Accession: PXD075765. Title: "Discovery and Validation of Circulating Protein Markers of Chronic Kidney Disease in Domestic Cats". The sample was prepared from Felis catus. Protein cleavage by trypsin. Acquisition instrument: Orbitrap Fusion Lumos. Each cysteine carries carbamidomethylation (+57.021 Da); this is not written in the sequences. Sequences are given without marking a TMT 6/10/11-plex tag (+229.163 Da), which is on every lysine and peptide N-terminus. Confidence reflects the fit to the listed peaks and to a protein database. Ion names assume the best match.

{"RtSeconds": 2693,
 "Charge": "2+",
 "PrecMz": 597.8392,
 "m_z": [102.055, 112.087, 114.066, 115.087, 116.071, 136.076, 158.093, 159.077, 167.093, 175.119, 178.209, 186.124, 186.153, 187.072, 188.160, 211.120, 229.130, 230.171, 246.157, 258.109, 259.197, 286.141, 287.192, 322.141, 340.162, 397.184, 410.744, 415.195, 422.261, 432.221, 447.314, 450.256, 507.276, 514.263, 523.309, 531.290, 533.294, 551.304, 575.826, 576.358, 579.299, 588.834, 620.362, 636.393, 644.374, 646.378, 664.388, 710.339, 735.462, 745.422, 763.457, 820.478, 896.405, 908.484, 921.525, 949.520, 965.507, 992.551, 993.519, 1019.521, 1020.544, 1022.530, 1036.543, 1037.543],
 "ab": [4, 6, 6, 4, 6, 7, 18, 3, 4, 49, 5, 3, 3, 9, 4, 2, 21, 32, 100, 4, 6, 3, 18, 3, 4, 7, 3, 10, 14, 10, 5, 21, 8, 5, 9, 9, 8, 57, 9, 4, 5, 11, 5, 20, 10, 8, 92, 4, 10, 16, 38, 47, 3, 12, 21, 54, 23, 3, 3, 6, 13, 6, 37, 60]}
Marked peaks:
175.119 → y1 +R
246.157 → y2 +A
432.221 → y4 +GE
531.290 → y5 +V
644.374 → y6 +L
745.422 → y7 +T
908.484 → y8 +Y
287.192 → b1 +G
450.256 → b2 +Y
551.304 → b3 +T
664.388 → b4 +L
763.457 → b5 +V
820.478 → b6 +G
949.520 → b7 +E
158.093 → y1-NH3
229.130 → y2-NH3
415.195 → y4-NH3
514.263 → y5-NH3
533.294 → b3-H2O
646.378 → b4-H2O
259.197 → a1
422.261 → a2
523.309 → a3
636.393 → a4
735.462 → a5
921.525 → a7
588.834 → p-H2O++
159.077 → int(GE-CO)
187.072 → int(GE)
258.109 → int(GEA)
286.141 → int(VGE)
102.055 → imm. E
112.087 → imm. R-NH3
136.076 → imm. Y
230.171 → tag ion
Suggested sequence: GYTLVGEAR
How sure: 0.99
Alternative assignments: none close
Formula: C50[13C]4H88N13[15N]O16
Calculated mass: 1193.6607 Da
Explained intensity: 75%
Protein: Sushi domain-containing protein (A0ABI7W889)
Location: 62-70
Species: Felis catus
Measured neutral mass: 1193.664 Da